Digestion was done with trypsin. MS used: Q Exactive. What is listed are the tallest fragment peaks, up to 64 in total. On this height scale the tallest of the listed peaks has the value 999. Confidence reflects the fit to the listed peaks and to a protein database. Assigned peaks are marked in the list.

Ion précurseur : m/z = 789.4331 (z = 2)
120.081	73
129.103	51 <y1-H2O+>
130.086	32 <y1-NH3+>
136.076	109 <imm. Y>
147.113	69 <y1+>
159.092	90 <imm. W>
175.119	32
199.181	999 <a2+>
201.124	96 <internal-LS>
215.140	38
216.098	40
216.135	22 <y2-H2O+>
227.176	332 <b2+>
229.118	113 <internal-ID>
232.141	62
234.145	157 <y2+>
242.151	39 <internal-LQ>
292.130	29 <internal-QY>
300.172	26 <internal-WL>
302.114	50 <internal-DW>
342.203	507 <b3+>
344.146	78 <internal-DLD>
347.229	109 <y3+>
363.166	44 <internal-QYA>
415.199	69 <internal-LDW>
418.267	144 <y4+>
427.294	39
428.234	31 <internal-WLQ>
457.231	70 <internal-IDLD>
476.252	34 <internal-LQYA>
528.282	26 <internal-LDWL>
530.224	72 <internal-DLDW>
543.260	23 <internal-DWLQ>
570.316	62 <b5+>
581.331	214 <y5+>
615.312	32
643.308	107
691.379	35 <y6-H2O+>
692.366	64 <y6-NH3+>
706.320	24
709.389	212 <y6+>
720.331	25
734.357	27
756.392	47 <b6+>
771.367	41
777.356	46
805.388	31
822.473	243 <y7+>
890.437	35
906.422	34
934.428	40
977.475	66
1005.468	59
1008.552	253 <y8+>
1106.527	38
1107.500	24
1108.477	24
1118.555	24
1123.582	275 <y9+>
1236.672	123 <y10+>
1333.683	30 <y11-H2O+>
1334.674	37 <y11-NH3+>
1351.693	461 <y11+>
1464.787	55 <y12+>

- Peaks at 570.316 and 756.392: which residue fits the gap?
  A difference of 186.076 is observed; it matches tryptophan (W), residue mass 186.079.

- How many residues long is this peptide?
  Peptide length = 13 residues.

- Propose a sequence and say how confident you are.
  IIDLDWLQYALSK [99%]

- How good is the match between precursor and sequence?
  The expected m/z is 789.4323, making the error +1.0 ppm.